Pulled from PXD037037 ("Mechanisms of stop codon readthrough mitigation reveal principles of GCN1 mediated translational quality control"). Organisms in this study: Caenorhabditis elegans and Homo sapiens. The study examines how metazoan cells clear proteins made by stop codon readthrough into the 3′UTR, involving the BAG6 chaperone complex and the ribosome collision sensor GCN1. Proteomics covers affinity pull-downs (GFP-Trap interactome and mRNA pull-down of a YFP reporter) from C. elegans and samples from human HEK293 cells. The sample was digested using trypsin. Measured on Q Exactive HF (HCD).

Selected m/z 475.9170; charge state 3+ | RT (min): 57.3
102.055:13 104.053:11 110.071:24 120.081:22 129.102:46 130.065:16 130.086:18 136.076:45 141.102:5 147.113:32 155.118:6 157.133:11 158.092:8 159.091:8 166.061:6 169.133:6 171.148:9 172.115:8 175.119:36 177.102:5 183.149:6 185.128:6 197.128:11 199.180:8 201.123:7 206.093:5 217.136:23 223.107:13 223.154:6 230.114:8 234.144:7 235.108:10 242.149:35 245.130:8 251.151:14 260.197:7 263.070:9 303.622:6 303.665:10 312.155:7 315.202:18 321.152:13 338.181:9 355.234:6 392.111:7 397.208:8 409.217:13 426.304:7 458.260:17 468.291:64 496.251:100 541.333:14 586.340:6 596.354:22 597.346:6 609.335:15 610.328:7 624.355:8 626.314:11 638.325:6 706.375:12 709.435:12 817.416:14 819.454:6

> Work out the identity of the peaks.
102.055 imm(E), 104.053 imm(M), 136.076 imm(Y), 158.092 y1-NH3+, 175.119 y1+, 321.152 y2-NH3+, 338.181 y2+, 392.111 int. DM[Oxidation]E, 409.217 y3+, 426.304 b4+, 496.251 y4+, 541.333 b5+, 609.335 y5+, 626.314 b11++, 817.416 b7+

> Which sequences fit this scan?
KLALDM[Oxidation]EISAYR
Assignment confidence: firm
Also possible: nothing close

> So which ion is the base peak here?
m/z 496.251: y4+, the last 4 residues (SAYR), charge 1+.